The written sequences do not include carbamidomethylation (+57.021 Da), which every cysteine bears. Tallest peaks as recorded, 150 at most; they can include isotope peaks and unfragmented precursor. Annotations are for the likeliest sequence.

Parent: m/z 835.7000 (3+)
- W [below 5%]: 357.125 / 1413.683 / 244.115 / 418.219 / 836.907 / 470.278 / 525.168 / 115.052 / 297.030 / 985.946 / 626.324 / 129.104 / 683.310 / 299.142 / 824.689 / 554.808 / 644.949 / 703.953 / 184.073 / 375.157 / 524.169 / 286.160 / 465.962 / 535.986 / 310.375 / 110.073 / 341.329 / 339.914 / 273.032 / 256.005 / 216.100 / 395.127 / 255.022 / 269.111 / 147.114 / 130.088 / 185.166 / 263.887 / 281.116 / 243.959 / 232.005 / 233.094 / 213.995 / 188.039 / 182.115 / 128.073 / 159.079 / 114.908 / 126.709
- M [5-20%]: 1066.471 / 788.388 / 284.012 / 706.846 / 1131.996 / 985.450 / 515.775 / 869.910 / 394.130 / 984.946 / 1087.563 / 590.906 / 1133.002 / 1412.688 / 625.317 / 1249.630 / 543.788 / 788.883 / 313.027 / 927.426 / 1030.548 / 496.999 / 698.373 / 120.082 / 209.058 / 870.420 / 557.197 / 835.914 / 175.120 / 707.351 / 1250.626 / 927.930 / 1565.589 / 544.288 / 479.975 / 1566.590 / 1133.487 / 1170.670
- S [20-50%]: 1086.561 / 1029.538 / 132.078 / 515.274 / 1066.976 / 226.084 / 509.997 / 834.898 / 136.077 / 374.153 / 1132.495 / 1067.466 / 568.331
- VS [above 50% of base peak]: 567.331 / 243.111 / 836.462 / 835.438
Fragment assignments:
- 110.073: Imm-H
- 136.077: Imm-Y
- 175.120: y1
- 226.084: b2-NH3
- 243.111: b2
- 244.115: b2+i
- 269.111: int HM
- 357.125: b3-NH3
- 374.153: b3
- 375.157: b3+i
- 394.130: int YDD
- 418.219: y7²⁺
- 470.278: y4
- 515.274: y9²⁺
- 515.775: y9²⁺+i
- 525.168: int MYDD
- 543.788: y10²⁺
- 544.288: y10²⁺+i
- 557.197: int YDDY
- 567.331: y5
- 568.331: y5+i
- 625.317: y11²⁺
- 698.373: y6
- 706.846: y12²⁺
- 707.351: y12²⁺+i
- 788.388: y13²⁺
- 788.883: y13²⁺+i
- 869.910: y14²⁺
- 927.426: y15²⁺
- 927.930: y15²⁺+i
- 984.946: y16²⁺
- 985.450: y16²⁺+i
- 985.946: y16²⁺+2i
- 1029.538: y9
- 1030.548: y9+i
- 1066.471: y17²⁺
- 1066.976: y17²⁺+i
- 1086.561: y10
- 1087.563: y10+i
- 1131.996: y18²⁺
- 1132.495: y18²⁺+i
- 1133.002: y18²⁺+2i
- 1249.630: y11
- 1250.626: y11+i
- 1412.688: y12
- 1413.683: y12+i
Best match: NQMYDDYYYYGPPHMPPPTR
How sure: 99%
Modifications: none
Formula: C115H153N27O33S2
Bond coverage: 15 of 19
Protein match: Heterogeneous nuclear ribonucleoprotein Q (SYNCRIP, O60506)
Protein's organism: Homo sapiens
Measured neutral mass: 2504.078 Da
Residues whose order the peaks leave open: N1-Q2, P17-T19

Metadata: In terms of species, the sample is from Homo sapiens. Digested with trypsin. Fragmentation technique: HCD.